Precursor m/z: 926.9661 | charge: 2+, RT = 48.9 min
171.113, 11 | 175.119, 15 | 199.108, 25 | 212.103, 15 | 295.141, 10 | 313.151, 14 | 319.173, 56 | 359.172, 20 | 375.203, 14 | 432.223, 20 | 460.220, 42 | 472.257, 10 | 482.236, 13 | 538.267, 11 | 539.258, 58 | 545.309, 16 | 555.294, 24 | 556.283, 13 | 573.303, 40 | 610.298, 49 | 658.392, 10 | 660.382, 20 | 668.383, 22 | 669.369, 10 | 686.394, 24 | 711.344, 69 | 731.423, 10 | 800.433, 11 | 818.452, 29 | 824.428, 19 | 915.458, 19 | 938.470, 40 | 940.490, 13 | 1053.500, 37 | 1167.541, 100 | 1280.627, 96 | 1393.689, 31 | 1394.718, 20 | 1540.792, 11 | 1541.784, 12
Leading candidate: TPNFLLNDNLTAGYGSR
Estimated probability: 99%
Modified residues: none
Mass error: +3.3 ppm
Explained intensity: 87%
Bond coverage: 14 of 16
Measured neutral mass: 1851.918 Da
Order not shown by the fragments: T1-P2, G15-S16
Annotation:
| m/z | ion |
|---|---|
| 175.119 | y1 |
| 319.173 | y3 |
| 482.236 | y4 |
| 539.258 | y5 |
| 610.298 | y6 |
| 711.344 | y7 |
| 824.428 | y8 |
| 938.470 | y9 |
| 1053.500 | y10 |
| 1167.541 | y11 |
| 1280.627 | y12 |
| 1540.792 | y14 |
| 199.108 | b2 |
| 313.151 | b3 |
| 460.220 | b4 |
| 573.303 | b5 |
| 686.394 | b6 |
| 800.433 | b7 |
| 915.458 | b8 |
| 295.141 | b3-H2O |
| 555.294 | b5-H2O |
| 556.283 | b5-NH3 |
| 668.383 | b6-H2O |
| 171.113 | a2 |
| 432.223 | a4 |
| 545.309 | a5 |
| 658.392 | a6 |
| 212.103 | PN internal |
| 359.172 | PNF internal |
| 375.203 | NFL internal |
| 472.257 | PNFL internal |
| 1541.784 | y14 M+1 |

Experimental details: This one is from Homo sapiens. Spectra were acquired by HCD fragmentation.